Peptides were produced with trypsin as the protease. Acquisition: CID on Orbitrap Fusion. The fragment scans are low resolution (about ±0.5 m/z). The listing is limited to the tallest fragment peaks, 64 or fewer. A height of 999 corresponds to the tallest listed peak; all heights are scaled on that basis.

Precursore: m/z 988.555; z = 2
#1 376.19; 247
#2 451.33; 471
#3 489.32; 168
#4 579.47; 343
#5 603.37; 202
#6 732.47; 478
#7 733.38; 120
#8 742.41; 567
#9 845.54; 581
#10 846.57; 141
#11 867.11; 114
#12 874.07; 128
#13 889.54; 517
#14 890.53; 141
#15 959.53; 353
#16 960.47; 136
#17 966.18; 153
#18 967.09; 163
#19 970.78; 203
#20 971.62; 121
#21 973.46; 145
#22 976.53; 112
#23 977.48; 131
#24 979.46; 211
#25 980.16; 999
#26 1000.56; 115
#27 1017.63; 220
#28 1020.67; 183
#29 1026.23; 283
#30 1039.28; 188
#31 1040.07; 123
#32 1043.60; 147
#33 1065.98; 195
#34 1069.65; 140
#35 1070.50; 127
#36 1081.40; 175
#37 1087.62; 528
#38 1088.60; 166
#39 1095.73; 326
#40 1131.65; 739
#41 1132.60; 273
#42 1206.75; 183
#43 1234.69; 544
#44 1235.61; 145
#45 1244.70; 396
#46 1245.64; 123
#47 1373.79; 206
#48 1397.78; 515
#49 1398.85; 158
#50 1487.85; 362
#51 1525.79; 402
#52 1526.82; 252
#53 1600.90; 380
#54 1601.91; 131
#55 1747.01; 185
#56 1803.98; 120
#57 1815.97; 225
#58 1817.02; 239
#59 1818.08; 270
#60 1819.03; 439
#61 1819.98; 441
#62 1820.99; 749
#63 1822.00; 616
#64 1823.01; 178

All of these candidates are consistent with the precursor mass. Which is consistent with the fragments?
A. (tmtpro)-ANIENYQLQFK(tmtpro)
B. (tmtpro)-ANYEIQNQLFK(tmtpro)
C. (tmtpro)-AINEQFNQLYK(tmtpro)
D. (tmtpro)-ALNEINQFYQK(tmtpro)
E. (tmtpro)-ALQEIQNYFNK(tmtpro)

The peptide is (tmtpro)-ALNEINQFYQK(tmtpro) (D).

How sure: confident, 99%
Peak labels: b1 = 376.19, y1 = 451.33, b2 = 489.32, y2 = 579.47, b3 = 603.37, b4 = 732.47, b4 isotope = 733.38, y3 = 742.41, b5 = 845.54, b5 isotope = 846.57, y4 = 889.54, y4 isotope = 890.53, b6 = 959.53, b6 isotope = 960.47, precursor-H2O^2+ = 979.46, y5-NH3 = 1000.56, y5 = 1017.63, b7-H2O = 1069.65, b7 = 1087.62, b7 isotope = 1088.60, y6 = 1131.65, y6 isotope = 1132.60, a8 = 1206.75, b8 = 1234.69, b8 isotope = 1235.61, y7 = 1244.70, y7 isotope = 1245.64, y8 = 1373.79, b9 = 1397.78, b9 isotope = 1398.85, y9 = 1487.85, b10 = 1525.79, b10 isotope = 1526.82, y10 = 1600.90, y10 isotope = 1601.91